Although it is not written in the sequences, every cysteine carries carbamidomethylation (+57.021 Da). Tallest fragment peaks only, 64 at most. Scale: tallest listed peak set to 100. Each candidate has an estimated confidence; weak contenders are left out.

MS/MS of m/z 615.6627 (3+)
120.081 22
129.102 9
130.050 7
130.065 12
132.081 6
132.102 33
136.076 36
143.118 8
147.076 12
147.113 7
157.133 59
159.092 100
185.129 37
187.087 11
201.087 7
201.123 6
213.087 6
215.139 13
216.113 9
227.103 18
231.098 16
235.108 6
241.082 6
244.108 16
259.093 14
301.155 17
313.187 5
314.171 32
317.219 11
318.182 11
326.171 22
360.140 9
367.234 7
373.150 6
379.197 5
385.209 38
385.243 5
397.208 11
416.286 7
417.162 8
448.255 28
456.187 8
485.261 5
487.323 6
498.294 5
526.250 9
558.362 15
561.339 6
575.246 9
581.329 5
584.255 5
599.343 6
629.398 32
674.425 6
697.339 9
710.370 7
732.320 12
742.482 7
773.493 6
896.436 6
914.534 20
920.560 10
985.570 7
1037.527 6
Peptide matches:
* EEIPEVYAGDIAAAVGLK (confidence 0.99)
Modifications: none
Share of listed intensity explained: 25%
Bonds covered: 11 of 17
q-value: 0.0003
Precursor neutral mass: 1843.966 Da
Residues whose order the peaks leave open: I3-V6, G9-D10, G16-L17
Fragment annotation: [(147.113, "y1"), (317.219, "y3"), (416.286, "y4"), (487.323, "y5"), (558.362, "y6"), (629.398, "y7"), (742.482, "y8"), (914.534, "y10"), (985.570, "y11"), (259.093, "b2"), (697.339, "b6"), (129.102, "y1-H2O"), (241.082, "b2-H2O"), (231.098, "a2"), (313.187, "internal AAAV"), (326.171, "internal PEV"), (136.076, "imm Y")]

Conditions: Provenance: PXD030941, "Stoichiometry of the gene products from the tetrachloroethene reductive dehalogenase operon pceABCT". The sample was digested using trypsin. The instrument was Orbitrap Exploris 480.